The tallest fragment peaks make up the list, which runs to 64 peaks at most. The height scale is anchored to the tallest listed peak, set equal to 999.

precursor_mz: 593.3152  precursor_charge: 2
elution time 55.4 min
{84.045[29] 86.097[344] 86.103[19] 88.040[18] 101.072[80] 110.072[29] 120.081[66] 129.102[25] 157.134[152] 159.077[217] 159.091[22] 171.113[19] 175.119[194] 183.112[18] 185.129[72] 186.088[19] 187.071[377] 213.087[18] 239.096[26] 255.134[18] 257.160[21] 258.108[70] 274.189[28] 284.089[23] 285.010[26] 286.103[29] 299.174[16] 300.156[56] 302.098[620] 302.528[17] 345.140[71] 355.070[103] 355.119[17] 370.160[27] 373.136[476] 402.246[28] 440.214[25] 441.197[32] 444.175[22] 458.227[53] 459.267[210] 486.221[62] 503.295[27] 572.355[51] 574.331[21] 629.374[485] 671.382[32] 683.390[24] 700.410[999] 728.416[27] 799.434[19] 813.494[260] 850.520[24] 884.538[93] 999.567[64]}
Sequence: DADAIAGLGQVR
Probability: 75%
Also possible: DADALAGLGQVR - 25%
Leucine and isoleucine cannot be told apart here.
Precursor neutral mass: 1184.616 Da
Marked peaks, assuming the first: y(1)+ +R (175.12); y(2)+ +V (274.19); y(3)+ +Q (402.25); y(4)+ +G (459.27); y(5)+ +L (572.36); y(6)+ +G (629.37); y(7)+ +A (700.41); y(8)+ +I (813.49); y(9)+ +A (884.54); y(10)+ +D (999.57); b(2)+ +DA (187.07); b(3)+ +D (302.10); b(4)+ +A (373.14); b(5)+ +I (486.22); y(2)-NH3+ (257.16); y(7)-NH3+ (683.39); b(3)-H2O+ (284.09); a(1)+ (88.04); a(2)+ (159.08); a(4)+ (345.14); a(5)+ (458.23); int. AI-CO (157.13); int. GL (171.11); int. AI (185.13); int. GQ (186.09); int. ADA (258.11); int. LGQ (299.17); int. DAI (300.16); immonium Q-NH3 (84.05); immonium L/I (86.10); immonium Q (101.07)

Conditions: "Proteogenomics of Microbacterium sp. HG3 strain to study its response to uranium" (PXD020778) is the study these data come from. The sample under study is from Microbacterium sp. Sample conditions: strain: HG3. Digestion: trypsin. Mass spectrometer used: Q Exactive HF.